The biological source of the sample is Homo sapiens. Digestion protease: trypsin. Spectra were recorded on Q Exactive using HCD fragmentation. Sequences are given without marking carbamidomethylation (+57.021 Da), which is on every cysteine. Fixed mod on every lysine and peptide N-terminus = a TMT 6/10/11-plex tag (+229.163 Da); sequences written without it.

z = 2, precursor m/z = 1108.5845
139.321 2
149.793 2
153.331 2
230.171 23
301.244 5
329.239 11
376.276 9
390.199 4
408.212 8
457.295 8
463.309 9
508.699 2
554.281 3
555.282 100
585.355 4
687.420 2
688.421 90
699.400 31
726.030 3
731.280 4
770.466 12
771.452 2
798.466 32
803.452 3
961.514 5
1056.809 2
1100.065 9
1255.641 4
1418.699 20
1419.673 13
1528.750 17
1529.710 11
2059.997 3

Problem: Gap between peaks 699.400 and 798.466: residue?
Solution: The separation is 99.066, consistent with valine (V) at residue mass 99.068.

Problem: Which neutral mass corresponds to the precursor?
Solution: A neutral mass of 2215.154 Da follows from (m/z − 1.00728) × 2.

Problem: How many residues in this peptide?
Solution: Its length is 17 residues.

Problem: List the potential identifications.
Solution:
1) VQQNVPSGTDTGDPQSK (prob. 0.99)

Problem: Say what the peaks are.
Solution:
mz,ion
376.276,y1
463.309,y2
688.421,y4
803.452,y5
961.514,y7
1418.699,y12
329.239,b1
457.295,b2
585.355,b3
699.400,b4
798.466,b5
1255.641,b10
1528.750,b13
301.244,a1
1100.065,precursor-NH3²⁺
230.171,cleaved tag

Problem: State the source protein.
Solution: Apolipoprotein L1 (APOL1, O14791), residues 34 to 50.

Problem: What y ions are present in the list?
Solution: y1, y2, y4, y5, y7 and y12.